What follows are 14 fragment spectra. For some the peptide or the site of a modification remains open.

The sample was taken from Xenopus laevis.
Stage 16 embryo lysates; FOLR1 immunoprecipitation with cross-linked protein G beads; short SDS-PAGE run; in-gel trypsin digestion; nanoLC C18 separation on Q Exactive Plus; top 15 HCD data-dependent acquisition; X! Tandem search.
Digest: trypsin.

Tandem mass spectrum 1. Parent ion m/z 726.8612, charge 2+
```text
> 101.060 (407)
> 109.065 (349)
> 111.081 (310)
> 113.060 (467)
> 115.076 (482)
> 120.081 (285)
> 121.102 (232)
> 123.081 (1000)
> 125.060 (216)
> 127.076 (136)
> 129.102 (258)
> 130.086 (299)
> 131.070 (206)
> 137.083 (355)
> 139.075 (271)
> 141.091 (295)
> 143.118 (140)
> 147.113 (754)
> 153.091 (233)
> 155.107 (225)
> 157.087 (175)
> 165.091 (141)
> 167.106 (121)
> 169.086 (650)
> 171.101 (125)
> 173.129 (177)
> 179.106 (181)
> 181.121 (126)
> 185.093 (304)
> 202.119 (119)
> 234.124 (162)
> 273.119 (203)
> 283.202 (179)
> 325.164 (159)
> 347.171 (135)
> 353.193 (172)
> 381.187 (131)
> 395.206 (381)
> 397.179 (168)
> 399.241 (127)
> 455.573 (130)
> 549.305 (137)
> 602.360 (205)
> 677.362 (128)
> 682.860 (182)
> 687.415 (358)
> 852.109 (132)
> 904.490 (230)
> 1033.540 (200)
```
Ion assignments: 147.113 y1, 549.305 y4, 677.362 y5, 904.490 y7, 1033.540 y8, 273.119 b3, 129.102 y1-H2O, 130.086 y1-NH3, 347.171 y2-H2O, 120.081 imm F
Peptide matches:
1) ASNFENLQALW[+31.9898]K	good, 90%
Mods: dioxidation on W11; Elemental formula: C65H97N17O21; Backbone bonds with an ion: 6 of 11

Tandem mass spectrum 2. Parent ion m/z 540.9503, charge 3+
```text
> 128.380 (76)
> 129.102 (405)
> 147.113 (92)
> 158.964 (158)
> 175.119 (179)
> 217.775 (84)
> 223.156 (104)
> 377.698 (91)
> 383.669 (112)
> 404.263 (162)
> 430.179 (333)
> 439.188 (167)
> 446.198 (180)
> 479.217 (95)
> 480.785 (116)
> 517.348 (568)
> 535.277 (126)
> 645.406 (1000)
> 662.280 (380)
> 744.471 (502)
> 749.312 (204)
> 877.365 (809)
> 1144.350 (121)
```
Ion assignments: 175.119 y1, 404.263 y3, 517.348 y4, 645.406 y5, 744.471 y6, 446.198 b4, 662.280 b6, 749.312 b7, 877.365 b8, 439.188 b8++, 430.179 b8-H2O++, 535.277 parent-NH3+++
Peptide matches:
1) SSRN[+0.9840]SESQVQLTKR	good, 95%
Mods: deamidation on N4; Elemental formula: C64H113N23O26; Backbone bonds with an ion: 8 of 13

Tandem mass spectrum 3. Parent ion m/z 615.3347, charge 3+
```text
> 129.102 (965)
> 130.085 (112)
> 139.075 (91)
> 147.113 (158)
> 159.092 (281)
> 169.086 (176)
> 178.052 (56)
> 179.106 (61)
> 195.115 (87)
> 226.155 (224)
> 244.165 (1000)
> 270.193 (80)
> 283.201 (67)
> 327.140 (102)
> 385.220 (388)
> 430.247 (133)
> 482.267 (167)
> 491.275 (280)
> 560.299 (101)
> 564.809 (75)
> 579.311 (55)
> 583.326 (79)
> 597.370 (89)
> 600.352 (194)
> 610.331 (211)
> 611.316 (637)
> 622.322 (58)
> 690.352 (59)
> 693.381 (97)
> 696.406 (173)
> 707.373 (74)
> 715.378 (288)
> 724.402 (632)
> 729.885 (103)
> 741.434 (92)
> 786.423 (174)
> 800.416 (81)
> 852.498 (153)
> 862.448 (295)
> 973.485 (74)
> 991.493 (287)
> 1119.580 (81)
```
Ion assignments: 147.113 y1, 244.165 y2, 430.247 y3, 600.352 y5, 715.378 y6, 862.448 y7, 991.493 y8, 1119.580 y9, 560.299 y9++, 729.885 y12++, 270.193 b2, 385.220 b3, 482.267 b4, 611.316 b5, 724.402 b6, 852.498 b7, 491.275 b8++, 564.809 b9++, 622.322 b10++, 707.373 b12++, 800.416 b13++, 129.102 y1-H2O, 130.085 y1-NH3, 226.155 y2-H2O, 583.326 y5-NH3, 973.485 y8-H2O, 696.406 a6, 159.092 imm W
Peptide matches:
1) IRDPEIKEFN[+0.9840]GLWPK at M+1	good, 90%
Mods: deamidation on N10; Elemental formula: C86H131N21O24; Backbone bonds with an ion: 12 of 14

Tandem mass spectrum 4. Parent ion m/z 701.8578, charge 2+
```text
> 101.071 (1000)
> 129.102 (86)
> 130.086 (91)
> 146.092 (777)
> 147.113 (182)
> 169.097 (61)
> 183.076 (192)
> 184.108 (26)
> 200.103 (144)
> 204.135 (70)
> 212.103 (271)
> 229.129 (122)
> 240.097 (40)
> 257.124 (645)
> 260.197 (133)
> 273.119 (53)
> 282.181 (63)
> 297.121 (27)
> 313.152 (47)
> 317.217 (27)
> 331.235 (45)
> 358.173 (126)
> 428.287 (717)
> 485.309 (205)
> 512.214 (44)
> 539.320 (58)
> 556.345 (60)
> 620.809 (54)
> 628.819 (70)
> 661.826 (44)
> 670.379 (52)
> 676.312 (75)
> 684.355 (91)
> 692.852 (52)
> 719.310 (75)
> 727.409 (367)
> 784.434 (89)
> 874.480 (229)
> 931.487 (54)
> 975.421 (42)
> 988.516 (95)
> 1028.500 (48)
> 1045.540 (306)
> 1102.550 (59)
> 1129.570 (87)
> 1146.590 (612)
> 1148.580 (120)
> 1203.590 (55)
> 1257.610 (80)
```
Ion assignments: 147.113 y1, 260.197 y2, 331.235 y3, 428.287 y4, 556.345 y5, 670.379 y6, 727.409 y7, 874.480 y8, 988.516 y9, 1045.540 y10, 1146.590 y11, 257.124 b2, 358.173 b3, 676.312 b6, 975.421 b9, 129.102 y1-H2O, 130.086 y1-NH3, 539.320 y5-NH3, 1129.570 y11-NH3, 1257.610 y12-NH3, 628.819 y12-H2O++, 240.097 b2-NH3, 512.214 b5-NH3, 101.071 a1, 229.129 a2, 692.852 parent-H2O++, 169.097 PA internal, 273.119 TGN internal, 282.181 PAL internal
Peptide matches:
1) [+57.0215]-AQTGNFGNQPALK	tentative, 55%
2) anything else	tentative, 45%

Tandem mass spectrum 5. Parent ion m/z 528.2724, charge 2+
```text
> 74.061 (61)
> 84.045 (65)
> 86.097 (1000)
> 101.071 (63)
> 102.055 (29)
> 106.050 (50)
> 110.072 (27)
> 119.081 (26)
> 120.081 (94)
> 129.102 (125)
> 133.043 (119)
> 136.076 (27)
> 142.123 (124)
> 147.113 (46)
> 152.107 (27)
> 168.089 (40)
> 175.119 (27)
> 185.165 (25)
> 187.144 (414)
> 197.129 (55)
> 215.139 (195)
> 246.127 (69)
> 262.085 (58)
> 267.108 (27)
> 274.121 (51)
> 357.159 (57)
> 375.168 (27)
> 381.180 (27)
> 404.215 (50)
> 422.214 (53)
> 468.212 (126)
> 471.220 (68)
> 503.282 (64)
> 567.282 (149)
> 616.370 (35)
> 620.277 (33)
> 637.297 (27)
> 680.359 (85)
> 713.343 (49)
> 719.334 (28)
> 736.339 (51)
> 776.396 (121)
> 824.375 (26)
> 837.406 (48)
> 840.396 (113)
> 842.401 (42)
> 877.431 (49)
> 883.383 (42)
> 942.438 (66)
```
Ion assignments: 147.113 y1, 381.180 y3, 468.212 y4, 567.282 y5, 680.359 y6, 840.396 y7, 471.220 y8++, 215.139 b2, 375.168 b3, 129.102 y1-H2O, 404.215 y4-CH4SO, 503.282 y5-CH4SO, 616.370 y6-CH4SO, 776.396 y7-CH4SO, 197.129 b2-H2O, 357.159 b3-H2O, 187.144 a2, 246.127 C[+57.0215]L-CO internal, 262.085 TC[+57.0215] internal, 274.121 C[+57.0215]L internal, 74.061 imm T, 86.097 imm L/I, 133.043 imm C(cam)
Peptide matches:
1) ITC[+57.0215]LVSSM[+15.9949]K at M+1	good, 90%
Mods: carbamidomethylation on C3 and oxidation on M8; Elemental formula: C43H79N11O15S2; Backbone bonds with an ion: 7 of 8

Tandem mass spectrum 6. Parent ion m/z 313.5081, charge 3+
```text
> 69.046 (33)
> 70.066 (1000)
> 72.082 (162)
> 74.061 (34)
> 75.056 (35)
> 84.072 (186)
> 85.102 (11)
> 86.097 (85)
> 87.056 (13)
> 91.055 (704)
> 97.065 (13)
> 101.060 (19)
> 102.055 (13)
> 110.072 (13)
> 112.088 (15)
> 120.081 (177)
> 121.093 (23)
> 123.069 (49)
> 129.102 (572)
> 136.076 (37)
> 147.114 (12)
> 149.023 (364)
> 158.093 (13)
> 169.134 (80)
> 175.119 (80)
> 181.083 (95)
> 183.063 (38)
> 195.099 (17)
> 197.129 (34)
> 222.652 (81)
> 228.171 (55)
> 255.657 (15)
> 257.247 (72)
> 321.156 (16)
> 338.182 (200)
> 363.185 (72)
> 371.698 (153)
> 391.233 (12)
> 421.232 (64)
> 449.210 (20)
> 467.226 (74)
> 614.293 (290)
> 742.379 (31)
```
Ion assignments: 175.119 y1, 338.182 y2, 467.226 y3, 614.293 y4, 371.698 y5++, 421.232 y6++, 197.129 b2, 158.093 y1-NH3, 321.156 y2-NH3, 449.210 y3-H2O, 363.185 y5-NH3++, 169.134 a2, 228.171 VK internal, 70.066 imm P, 72.082 imm V, 102.055 imm E, 112.088 imm R-NH3, 120.081 imm F, 136.076 imm Y
Peptide matches:
1) PVKFEYR	firm, 99%
Mods: none; Elemental formula: C45H67N11O11; Backbone bonds with an ion: 6 of 6

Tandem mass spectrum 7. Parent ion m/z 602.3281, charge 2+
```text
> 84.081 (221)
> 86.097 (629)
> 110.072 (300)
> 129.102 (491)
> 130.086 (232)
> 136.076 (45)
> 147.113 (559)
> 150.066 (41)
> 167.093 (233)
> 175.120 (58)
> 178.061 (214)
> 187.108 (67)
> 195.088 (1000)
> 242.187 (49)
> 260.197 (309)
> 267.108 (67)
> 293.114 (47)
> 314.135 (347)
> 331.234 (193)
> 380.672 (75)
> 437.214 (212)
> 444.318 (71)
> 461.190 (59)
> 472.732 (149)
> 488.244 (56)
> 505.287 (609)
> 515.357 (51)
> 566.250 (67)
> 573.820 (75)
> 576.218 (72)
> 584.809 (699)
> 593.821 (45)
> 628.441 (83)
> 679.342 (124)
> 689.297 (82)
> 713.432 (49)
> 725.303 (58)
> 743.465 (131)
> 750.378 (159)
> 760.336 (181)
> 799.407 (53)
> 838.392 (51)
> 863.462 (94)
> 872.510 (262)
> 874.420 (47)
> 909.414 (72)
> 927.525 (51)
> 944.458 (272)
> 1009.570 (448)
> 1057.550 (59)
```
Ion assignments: 147.113 y1, 260.197 y2, 331.234 y3, 444.318 y4, 515.357 y5, 628.441 y6, 743.465 y7, 872.510 y8, 1009.570 y9, 505.287 y9++, 573.820 y10++, 195.088 b2, 461.190 b4, 576.218 b5, 689.297 b6, 760.336 b7, 380.672 b7++, 437.214 b8++, 944.458 b9, 472.732 b9++, 1057.550 b10, 129.102 y1-H2O, 130.086 y1-NH3, 242.187 y2-H2O, 314.135 b3-H2O, 167.093 a2, 593.821 parent-NH3++, 267.108 HE internal, 84.081 imm K-NH3, 86.097 imm L/I, 110.072 imm H
Peptide matches:
1) GHHEDIALALK	fair, 75%
2) anything else	speculative, 25%

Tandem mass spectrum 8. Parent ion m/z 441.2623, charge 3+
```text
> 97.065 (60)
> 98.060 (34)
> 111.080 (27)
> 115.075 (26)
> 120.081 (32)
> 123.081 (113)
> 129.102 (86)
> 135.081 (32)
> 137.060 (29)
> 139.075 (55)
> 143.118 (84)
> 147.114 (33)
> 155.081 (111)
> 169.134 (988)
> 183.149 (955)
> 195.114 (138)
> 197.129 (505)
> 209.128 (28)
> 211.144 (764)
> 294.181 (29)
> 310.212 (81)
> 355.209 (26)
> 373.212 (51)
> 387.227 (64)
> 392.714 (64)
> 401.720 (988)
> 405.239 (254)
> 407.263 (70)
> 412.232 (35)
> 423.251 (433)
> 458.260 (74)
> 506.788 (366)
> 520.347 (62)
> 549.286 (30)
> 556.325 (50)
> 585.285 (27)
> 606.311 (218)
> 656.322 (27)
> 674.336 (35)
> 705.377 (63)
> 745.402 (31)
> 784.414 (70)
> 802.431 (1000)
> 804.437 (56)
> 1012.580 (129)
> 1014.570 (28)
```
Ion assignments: 147.114 y1, 355.209 y3, 549.286 y4, 606.311 y5, 705.377 y6, 802.431 y7, 401.720 y7++, 458.260 y8++, 1012.580 y9, 506.788 y9++, 556.325 y10++, 211.144 b2, 310.212 b3, 407.263 b4, 520.347 b5, 129.102 y1-H2O, 183.149 a2, 169.134 PV-CO internal, 197.129 PV internal, 294.181 PVP internal, 585.285 PVGH[+57.0215]H internal, 656.322 PVGH[+57.0215]HA internal
Peptide matches:
1) LPVPIPVGH[+57.0215]HAK	tentative, 40%
2) LPVPIPVGHH[+57.0215]AK	speculative, 30%
3) anything else	speculative, 30%

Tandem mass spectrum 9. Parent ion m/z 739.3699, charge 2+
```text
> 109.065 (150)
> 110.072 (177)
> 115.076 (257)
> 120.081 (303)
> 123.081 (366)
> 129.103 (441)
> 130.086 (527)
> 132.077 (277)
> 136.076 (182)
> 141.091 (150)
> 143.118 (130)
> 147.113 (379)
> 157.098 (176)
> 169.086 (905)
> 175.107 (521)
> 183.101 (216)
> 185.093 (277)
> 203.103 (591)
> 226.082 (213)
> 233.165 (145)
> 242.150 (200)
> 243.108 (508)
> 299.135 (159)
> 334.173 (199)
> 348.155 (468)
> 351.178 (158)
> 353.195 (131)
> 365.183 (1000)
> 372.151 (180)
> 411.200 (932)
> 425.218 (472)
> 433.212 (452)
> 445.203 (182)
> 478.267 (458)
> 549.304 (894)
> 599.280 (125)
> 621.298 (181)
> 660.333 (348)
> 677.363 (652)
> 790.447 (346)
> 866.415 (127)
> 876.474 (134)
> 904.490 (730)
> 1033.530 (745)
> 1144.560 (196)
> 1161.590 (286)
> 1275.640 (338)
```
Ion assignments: 147.113 y1, 365.183 y2, 478.267 y3, 549.304 y4, 677.363 y5, 790.447 y6, 904.490 y7, 1033.530 y8, 1161.590 y9, 1275.640 y10, 203.103 b2, 445.203 b4, 129.103 y1-H2O, 130.086 y1-NH3, 348.155 y2-NH3, 660.333 y5-NH3, 1144.560 y9-NH3, 185.093 b2-H2O, 299.135 b3-H2O, 175.107 a2, 242.150 IQ internal, 243.108 NQ internal, 372.151 NQE internal
Peptide matches:
1) TTNQENIQAIW[+31.9898]K	good, 90%
Mods: dioxidation on W11; Elemental formula: C63H100N18O23; Backbone bonds with an ion: 10 of 11

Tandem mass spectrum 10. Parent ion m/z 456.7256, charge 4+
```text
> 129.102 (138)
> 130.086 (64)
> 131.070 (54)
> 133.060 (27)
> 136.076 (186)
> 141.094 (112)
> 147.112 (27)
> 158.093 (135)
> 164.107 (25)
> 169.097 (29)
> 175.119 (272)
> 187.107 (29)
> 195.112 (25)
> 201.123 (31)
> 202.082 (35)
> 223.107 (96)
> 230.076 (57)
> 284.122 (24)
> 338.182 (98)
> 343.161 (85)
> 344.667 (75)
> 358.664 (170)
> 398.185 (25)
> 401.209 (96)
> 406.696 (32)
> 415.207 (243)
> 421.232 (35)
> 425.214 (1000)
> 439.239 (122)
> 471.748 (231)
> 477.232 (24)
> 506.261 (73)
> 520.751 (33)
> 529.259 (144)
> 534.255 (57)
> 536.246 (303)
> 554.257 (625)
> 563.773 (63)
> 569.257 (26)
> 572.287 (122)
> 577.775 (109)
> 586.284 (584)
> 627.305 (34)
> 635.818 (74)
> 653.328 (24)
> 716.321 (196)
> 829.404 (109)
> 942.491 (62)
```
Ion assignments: 175.119 y1, 338.182 y2, 425.214 y3, 554.257 y4, 653.328 y5, 716.321 b6, 358.664 b6++, 829.404 b7, 415.207 b7++, 942.491 b8, 471.748 b8++, 529.259 b9++, 586.284 b10++, 635.818 b11++, 536.246 y4-H2O, 406.696 b7-NH3++, 520.751 b9-NH3++, 577.775 b10-NH3++, 627.305 b11-NH3++, 158.093 a2, 202.082 N[+0.9840]N-CO internal, 230.076 N[+0.9840]N internal, 343.161 LN[+0.9840]N internal, 136.076 imm Y
Peptide matches:
1) NAQHQHILN[+0.9840]NVESYR	fair, 70%
2) NAQHQHILNN[+0.9840]VESYR	speculative, 25%

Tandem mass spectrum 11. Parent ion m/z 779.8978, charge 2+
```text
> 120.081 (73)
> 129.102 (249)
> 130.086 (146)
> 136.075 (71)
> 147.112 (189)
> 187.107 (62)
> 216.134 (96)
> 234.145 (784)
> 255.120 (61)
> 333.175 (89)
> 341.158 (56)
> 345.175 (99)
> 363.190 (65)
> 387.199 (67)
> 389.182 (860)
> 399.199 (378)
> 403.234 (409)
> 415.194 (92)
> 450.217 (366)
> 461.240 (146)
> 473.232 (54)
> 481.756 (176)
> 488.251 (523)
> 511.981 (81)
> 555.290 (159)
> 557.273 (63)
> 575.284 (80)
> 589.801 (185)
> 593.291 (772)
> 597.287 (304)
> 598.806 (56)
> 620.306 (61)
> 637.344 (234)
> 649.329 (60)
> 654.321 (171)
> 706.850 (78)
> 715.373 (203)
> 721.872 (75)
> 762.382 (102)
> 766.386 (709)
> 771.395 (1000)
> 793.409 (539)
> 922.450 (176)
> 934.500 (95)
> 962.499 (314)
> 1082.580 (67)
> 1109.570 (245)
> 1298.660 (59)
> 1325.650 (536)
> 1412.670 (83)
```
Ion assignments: 147.112 y1, 234.145 y2, 363.190 y3, 450.217 y4, 597.287 y5, 793.409 y7, 922.450 y8, 715.373 y12++, 387.199 b3, 637.344 b5, 766.386 b6, 962.499 b8, 481.756 b8++, 1109.570 b9, 555.290 b9++, 598.806 b10++, 1325.650 b11, 1412.670 b12, 706.850 b12++, 129.102 y1-H2O, 130.086 y1-NH3, 216.134 y2-H2O, 345.175 y3-H2O, 620.306 b5-NH3, 589.801 b10-H2O++, 654.321 b11-H2O++, 771.395 parent-NH3++, 120.081 imm F
Peptide matches:
1) ERTHIEPVFSESK	firm, 98%
Mods: none; Elemental formula: C68H107N19O23; Backbone bonds with an ion: 9 of 12; Specificity: one end was not made by the enzyme

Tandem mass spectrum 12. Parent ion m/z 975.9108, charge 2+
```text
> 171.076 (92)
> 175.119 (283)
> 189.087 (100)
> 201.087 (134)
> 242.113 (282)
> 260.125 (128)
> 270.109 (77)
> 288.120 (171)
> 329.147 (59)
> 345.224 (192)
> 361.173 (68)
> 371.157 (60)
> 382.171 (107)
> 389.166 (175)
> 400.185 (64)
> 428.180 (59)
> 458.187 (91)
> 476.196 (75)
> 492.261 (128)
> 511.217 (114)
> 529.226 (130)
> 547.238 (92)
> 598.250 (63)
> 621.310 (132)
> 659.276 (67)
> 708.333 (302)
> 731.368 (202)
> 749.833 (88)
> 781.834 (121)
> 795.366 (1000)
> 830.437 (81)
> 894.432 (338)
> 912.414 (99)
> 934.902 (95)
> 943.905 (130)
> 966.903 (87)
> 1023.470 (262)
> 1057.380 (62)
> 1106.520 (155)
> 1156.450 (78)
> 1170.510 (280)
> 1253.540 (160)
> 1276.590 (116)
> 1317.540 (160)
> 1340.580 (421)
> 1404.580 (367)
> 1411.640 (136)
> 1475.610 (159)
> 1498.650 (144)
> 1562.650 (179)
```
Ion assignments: 175.119 y1, 345.224 y3, 492.261 y4, 621.310 y5, 708.333 y6, 795.366 y7, 894.432 y8, 1023.470 y9, 1317.540 y11, 659.276 y11++, 1404.580 y12, 1475.610 y13, 1562.650 y14, 781.834 y14++, 189.087 b2, 260.125 b3, 389.166 b4, 476.196 b5, 547.238 b6, 1057.380 b10, 1156.450 b11, 731.368 y7-CH4SO, 830.437 y8-CH4SO, 1340.580 y12-CH4SO, 1498.650 y14-CH4SO, 749.833 y14-CH4SO++, 171.076 b2-H2O, 242.113 b3-H2O, 371.157 b4-H2O, 458.187 b5-H2O, 529.226 b6-H2O, 361.173 a4, 943.905 parent-CH4SO++, 966.903 parent-H2O++, 201.087 AE internal, 270.109 SAE-H2O internal, 288.120 SAE internal
Peptide matches:
1) TSAESASMM[+31.9898]EVSSEM[+15.9949]GIR	fair, 75%
2) TSAESASM[+31.9898]MEVSSEM[+15.9949]GIR	speculative, 15%

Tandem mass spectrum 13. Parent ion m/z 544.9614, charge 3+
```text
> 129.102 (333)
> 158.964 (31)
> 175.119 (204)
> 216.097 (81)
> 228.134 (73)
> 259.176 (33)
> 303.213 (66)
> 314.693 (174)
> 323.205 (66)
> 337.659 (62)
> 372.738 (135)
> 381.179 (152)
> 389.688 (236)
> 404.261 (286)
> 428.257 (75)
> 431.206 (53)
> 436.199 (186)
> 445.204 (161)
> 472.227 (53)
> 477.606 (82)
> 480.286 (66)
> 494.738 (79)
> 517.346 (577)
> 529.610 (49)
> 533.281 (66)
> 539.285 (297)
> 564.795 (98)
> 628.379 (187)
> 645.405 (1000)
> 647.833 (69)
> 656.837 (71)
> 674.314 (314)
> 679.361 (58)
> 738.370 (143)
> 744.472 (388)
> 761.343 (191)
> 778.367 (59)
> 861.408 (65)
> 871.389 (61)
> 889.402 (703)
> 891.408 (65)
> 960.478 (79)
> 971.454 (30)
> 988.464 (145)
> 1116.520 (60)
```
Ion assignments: 175.119 y1, 303.213 y2, 404.261 y3, 517.346 y4, 259.176 y4++, 645.405 y5, 323.205 y5++, 744.472 y6, 372.738 y6++, 480.286 y8++, 477.606 y12+++, 674.314 b6, 337.659 b6++, 761.343 b7, 381.179 b7++, 889.402 b8, 445.204 b8++, 988.464 b9, 494.738 b9++, 1116.520 b10, 628.379 y5-NH3, 314.693 y5-NH3++, 428.257 y7-NH3++, 871.389 b8-H2O, 436.199 b8-H2O++, 861.408 a8, 960.478 a9, 539.285 parent-NH3+++, 216.097 SQ internal, 228.134 QV internal
Peptide matches:
1) SN[+0.9840]RVSESQVQLTKR	good, 90%
Mods: deamidation on N2; Elemental formula: C66H117N23O25; Backbone bonds with an ion: 9 of 13

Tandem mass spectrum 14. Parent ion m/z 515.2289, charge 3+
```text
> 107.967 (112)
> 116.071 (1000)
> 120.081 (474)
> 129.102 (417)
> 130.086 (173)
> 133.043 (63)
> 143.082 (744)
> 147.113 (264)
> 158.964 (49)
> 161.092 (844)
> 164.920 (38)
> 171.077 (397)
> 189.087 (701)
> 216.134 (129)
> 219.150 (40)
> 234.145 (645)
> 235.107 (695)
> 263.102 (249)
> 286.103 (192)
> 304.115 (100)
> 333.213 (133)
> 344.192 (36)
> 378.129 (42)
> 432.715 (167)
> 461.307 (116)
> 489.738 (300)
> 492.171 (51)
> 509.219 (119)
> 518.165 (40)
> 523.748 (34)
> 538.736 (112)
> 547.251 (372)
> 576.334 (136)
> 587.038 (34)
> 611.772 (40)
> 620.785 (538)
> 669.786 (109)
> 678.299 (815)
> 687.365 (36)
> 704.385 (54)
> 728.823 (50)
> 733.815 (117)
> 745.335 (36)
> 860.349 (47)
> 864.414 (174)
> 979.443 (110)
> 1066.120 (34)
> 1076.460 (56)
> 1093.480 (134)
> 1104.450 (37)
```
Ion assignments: 147.113 y1, 234.145 y2, 333.213 y3, 461.307 y4, 576.334 y5, 432.715 y7++, 489.738 y8++, 547.251 y9++, 620.785 y10++, 678.299 y11++, 728.823 y12++, 189.087 b2, 304.115 b3, 129.102 y1-H2O, 130.086 y1-NH3, 216.134 y2-H2O, 687.365 y6-NH3, 1076.460 y9-NH3, 538.736 y9-NH3++, 669.786 y11-NH3++, 171.077 b2-H2O, 286.103 b3-H2O, 161.092 a2, 509.219 parent-H2O+++, 235.107 DF-CO internal, 263.102 DF internal, 378.129 DFN[+0.9840] internal, 492.171 DFN[+0.9840]N internal, 518.165 N[+0.9840]NC[+57.0215]Q internal, 120.081 imm F, 133.043 imm C(cam)
Peptide matches:
1) STDFN[+0.9840]NC[+57.0215]QDKVSK	fair, 70%
2) STDFNN[+0.9840]C[+57.0215]QDKVSK	speculative, 25%